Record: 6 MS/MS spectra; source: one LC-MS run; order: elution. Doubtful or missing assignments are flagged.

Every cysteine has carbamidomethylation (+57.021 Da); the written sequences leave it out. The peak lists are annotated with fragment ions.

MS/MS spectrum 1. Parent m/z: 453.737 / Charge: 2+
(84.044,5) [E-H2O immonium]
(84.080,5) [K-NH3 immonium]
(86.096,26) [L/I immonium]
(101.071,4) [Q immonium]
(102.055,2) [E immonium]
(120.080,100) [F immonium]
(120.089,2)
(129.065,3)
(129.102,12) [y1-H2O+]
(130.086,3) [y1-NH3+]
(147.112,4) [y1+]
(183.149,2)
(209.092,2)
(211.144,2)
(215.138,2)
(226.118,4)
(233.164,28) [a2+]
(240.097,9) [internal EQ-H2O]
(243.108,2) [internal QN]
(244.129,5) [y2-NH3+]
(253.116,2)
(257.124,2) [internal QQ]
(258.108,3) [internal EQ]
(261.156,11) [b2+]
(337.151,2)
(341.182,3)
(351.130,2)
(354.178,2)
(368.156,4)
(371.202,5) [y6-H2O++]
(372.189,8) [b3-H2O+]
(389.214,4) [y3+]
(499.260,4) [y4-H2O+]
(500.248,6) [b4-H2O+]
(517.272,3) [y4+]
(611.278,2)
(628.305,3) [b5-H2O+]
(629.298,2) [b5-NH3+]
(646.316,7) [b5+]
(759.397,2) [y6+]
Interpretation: FLEQQNK, probability 90%
PTMs: none; Elemental formula: C40H63N11O13

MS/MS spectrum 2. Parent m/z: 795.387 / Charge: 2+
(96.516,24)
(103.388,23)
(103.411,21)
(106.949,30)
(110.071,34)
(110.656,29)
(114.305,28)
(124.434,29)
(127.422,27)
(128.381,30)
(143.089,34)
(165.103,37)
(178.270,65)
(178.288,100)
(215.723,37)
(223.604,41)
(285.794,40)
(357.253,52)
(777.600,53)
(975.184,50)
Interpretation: no peptide assigned

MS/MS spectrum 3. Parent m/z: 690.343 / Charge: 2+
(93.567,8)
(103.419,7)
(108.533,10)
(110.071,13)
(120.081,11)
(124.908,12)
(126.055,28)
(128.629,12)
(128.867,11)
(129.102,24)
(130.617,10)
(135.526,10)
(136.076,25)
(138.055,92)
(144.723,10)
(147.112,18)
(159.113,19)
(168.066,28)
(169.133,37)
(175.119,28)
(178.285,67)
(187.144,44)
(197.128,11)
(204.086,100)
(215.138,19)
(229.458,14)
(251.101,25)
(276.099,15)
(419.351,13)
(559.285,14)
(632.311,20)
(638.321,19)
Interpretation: unknown

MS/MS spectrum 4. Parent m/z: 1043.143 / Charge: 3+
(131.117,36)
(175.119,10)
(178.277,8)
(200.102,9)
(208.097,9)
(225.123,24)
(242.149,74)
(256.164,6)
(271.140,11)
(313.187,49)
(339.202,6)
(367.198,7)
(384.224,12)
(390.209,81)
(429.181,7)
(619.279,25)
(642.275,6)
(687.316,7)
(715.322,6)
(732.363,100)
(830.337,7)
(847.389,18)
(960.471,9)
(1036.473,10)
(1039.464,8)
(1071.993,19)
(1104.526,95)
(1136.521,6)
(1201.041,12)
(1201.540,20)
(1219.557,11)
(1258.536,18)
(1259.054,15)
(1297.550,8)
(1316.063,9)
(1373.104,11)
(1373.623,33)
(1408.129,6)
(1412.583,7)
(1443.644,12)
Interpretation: unassigned

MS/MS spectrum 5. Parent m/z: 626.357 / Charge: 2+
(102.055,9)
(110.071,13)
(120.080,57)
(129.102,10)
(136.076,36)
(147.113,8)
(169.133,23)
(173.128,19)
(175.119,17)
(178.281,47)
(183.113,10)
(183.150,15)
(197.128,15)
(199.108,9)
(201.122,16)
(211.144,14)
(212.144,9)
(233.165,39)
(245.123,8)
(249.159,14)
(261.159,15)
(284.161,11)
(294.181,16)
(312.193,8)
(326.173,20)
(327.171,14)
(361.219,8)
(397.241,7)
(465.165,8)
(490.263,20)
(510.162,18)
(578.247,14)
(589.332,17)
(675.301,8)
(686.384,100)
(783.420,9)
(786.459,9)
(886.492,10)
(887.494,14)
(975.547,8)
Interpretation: no peptide assigned
Seems to contain ions of: LFDSDPITVTVPVEVSR, charge 3, m/z 625.33; its peaks: y1+ 175.119, b2+ 261.159, y3+ 361.219, y4+ 490.263, b5+ 578.247, y5+ 589.332, b6+ 675.301, y6+ 686.384

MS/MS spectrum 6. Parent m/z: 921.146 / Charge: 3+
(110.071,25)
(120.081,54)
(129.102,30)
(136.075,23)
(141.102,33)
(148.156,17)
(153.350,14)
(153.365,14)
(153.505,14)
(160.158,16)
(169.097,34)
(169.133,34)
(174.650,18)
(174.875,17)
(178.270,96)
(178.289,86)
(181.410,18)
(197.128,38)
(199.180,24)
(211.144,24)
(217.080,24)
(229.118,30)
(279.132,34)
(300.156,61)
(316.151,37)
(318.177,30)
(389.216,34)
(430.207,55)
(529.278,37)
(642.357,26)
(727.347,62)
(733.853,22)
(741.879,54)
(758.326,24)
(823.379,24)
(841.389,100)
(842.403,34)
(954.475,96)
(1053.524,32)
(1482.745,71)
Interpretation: no peptide assigned

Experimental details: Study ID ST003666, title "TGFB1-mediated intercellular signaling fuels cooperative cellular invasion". Origin (species): Homo sapiens. Sample conditions: material: conditioned medium; strain: leader subpopulation. Digestion enzyme: trypsin. Precursors were fragmented using HCD; instrument: Thermo Orbitrap Fusion Lumos Tribrid.